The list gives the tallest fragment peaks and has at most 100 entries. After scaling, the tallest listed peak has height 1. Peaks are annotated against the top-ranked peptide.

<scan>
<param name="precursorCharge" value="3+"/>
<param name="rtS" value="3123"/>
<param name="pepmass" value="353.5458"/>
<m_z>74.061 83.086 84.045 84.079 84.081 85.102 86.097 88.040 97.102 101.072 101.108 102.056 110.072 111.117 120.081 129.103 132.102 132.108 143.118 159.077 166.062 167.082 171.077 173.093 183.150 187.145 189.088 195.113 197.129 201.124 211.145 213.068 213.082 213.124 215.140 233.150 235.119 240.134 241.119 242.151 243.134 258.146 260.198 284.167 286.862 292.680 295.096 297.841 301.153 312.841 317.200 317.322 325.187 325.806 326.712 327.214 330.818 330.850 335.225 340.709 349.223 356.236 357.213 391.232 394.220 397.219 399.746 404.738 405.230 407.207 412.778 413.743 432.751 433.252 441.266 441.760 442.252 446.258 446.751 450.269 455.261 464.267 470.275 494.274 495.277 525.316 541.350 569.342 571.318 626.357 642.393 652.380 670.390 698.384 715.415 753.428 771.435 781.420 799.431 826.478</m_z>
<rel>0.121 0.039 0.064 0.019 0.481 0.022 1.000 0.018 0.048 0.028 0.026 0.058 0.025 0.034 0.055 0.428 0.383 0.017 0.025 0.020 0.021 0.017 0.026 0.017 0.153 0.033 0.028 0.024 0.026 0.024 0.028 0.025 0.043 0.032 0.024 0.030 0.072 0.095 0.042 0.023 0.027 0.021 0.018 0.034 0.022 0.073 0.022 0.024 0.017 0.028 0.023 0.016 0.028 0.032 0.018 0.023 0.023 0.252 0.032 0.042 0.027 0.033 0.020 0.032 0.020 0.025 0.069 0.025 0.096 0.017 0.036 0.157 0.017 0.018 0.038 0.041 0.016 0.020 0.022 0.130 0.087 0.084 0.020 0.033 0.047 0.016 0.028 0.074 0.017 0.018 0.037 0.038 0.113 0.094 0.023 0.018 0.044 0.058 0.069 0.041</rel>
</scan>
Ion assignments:
mz,ion
74.061,imm T
84.045,imm E-H2O
84.081,imm K-NH3
86.097,imm L/I
101.108,a1
102.056,imm E
132.102,y1
215.140,y2-H2O
233.150,y2
240.134,b2-H2O
241.119,b2-NH3
258.146,b2
284.167,b5-NH3^2+
292.680,b5^2+
327.214,int VAR
340.709,b6-NH3^2+
349.223,b6^2+
357.213,b3
404.738,b7-H2O^2+
405.230,b7-NH3^2+
413.743,b7^2+
455.261,b8-H2O^2+
464.267,b8^2+
470.275,int ARLE
826.478,b7
Possible sequences:
  KEVARLETL: high
Modified residues: none
Precursor mass error: +2.3 ppm
Matched intensity: 49%
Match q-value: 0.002
From protein: Nuclear mitotic apparatus protein 1 (NUMA1, Q14980)
Organism: Homo sapiens
Observed mass: 1057.616 Da

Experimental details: The biological source of the sample is Homo sapiens. Sample details: strain: HAP1; material: cultured cells; extract: HLA class I immunopeptides (W6/32 immunoprecipitation). Take into account that no protease digestion was applied to these peptides. The instrument in this experiment was Q Exactive HF; ions were fragmented by HCD.